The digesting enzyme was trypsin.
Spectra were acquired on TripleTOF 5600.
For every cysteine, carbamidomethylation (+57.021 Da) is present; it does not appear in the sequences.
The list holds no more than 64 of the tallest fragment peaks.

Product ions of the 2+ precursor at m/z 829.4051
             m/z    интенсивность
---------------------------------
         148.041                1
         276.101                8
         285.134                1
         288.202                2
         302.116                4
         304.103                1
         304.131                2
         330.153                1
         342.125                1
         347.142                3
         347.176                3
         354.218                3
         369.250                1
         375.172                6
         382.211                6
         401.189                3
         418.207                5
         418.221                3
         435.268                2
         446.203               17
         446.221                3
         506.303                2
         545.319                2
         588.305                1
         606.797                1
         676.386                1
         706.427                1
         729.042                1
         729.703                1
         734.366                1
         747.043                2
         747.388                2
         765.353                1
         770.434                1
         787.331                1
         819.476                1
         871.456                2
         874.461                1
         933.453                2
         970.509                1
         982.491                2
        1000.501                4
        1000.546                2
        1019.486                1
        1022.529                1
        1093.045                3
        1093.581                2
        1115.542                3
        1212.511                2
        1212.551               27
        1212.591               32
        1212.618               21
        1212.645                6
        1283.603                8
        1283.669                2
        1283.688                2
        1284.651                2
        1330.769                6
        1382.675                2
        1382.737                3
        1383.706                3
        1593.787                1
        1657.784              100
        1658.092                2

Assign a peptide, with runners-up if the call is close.
- AGM[Oxidation]VAPDETTYAFLR	strong

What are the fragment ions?
- 276.10: b3
- 288.20: y2
- 304.13: internal GM[Oxidation]V
- 347.18: a4
- 375.17: b4
- 418.21: a5
- 435.27: y3
- 446.20: b5
- 506.30: y4
- 606.80: y10^2
- 770.43: y6
- 787.33: b8
- 871.46: y7
- 982.49: y8-H2O
- 1000.50: y8
- 1115.54: y9
- 1212.59: y10
- 1283.60: y11
- 1382.68: y12
- 1657.78: precursor